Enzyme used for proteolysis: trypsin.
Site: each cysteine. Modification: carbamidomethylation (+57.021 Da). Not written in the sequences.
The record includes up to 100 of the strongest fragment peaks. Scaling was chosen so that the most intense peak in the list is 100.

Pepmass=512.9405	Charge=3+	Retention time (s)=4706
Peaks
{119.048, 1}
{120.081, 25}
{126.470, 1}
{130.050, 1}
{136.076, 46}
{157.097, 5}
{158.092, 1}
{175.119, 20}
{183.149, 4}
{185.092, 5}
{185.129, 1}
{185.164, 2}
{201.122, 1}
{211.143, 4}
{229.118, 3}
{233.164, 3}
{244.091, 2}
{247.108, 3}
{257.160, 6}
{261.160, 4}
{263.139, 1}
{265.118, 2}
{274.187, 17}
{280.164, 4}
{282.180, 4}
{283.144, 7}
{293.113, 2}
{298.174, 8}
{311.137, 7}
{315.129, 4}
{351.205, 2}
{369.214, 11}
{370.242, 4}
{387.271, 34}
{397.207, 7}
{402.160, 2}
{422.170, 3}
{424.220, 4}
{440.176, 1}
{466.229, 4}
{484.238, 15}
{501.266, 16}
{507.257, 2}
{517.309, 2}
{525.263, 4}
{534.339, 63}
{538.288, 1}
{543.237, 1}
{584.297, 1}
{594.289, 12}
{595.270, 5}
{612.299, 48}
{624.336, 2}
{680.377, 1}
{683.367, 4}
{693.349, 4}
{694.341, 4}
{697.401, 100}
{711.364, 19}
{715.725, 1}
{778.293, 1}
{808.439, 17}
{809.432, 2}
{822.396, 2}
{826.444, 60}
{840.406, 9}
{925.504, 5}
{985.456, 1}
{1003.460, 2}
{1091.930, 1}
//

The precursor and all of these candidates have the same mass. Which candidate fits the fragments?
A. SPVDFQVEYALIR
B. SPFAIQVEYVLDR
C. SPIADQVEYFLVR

Choice C (SPIADQVEYFLVR). Tally of matched b and y ions: 2 for A, 2 for B and 15 for C.

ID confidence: 99%
Peaks accounted for: 697.401 y5+, 534.339 y4+, 826.444 y6+, 612.299 b6+, 136.076 Y immonium, 387.271 y3+, 120.081 F immonium, 175.119 y1+, 711.364 b7+, 274.187 y2+, 808.439 y6-H2O+, 484.238 b5+, 594.289 b6-H2O+, 369.214 b4+, 840.406 b8+, 298.174 b3+, 283.144 internal YF-CO, 311.137 internal YF, 397.207 internal PIAD, 257.160 y2-NH3+, 185.092 b2+, 595.270 b6-NH3+, 157.097 a2+, 925.504 y7+, 693.349 b7-H2O+, 525.263 internal PIADQ, 282.180 internal PIA, 683.367 a7+, 694.341 b7-NH3+, 315.129 internal ADQ, 466.229 b5-H2O+, 183.149 internal PI-CO, 280.164 b3-H2O+, 211.143 internal PI, 261.160 internal FL, 370.242 y3-NH3+, 424.220 internal YFL, 233.164 internal FL-CO, 229.118 internal VE, 624.336 internal PIADQV, 244.091 internal DQ, 293.113 internal EY, 822.396 b8-H2O+, 351.205 b4-H2O+, 517.309 y4-NH3+, 507.257 p-NH3+++, 1003.460 b9+, 265.118 internal EY-CO, 985.456 b9-H2O+, 185.129 internal IA, 680.377 y5-NH3+, 158.092 y1-NH3+, 201.122 internal VE-CO